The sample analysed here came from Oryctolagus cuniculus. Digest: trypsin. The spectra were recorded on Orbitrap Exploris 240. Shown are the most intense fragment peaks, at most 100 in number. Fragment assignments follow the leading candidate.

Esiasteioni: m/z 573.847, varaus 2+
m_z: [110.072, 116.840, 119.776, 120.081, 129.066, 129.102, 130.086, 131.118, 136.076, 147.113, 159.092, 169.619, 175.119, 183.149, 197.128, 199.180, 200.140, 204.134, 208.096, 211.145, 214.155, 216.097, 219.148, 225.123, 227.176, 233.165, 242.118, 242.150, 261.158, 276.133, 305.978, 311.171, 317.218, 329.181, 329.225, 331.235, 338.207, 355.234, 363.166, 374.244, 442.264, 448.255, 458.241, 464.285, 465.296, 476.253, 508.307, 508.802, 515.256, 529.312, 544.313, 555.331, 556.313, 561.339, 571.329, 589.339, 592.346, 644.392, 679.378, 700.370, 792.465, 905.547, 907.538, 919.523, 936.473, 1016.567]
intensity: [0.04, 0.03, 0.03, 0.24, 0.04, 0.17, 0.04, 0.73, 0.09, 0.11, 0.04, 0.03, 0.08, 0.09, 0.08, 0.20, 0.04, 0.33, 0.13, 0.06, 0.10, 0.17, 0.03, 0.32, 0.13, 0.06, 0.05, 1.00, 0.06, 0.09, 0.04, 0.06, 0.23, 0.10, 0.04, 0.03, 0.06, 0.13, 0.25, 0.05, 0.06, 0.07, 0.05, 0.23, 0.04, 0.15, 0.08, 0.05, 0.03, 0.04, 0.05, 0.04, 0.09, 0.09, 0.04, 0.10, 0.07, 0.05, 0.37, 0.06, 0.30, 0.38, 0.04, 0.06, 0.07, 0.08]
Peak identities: {"y1": 147.113, "y2": 204.134, "y3": 317.218, "y4": 464.285, "y5": 592.346, "y6": 679.378, "y7": 792.465, "y8": 905.547, "b2": 242.150, "b3": 355.234, "y1-18": 129.102, "y1-17": 130.086, "b2-17": 225.123, "b3-17": 338.207, "a2": 214.155, "int LL-28": 199.180, "int SQ": 216.097, "int LL": 227.176, "int FL-28": 233.165, "int FL": 261.158, "int QF": 276.133, "int LSQ-18": 311.171, "int LSQ": 329.181, "int SQF": 363.166, "int QLLS": 442.264, "int LSQF": 476.253, "immonium F": 120.081}
Likeliest peptide: LQLLSQFLGK (99%)
Modified residues: none
Elemental formula: C54H91N13O14
Calculated mass: 1145.6808 Da
Share of listed intensity explained: 65%
Cleavages seen: 8 of 9
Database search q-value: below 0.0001
Protein match: Glutathione S-transferase (GSTM2, G1TNI4)
Protein's organism: Oryctolagus cuniculus
Neutral mass: 1145.679 Da
Order not shown by the fragments: L1-Q2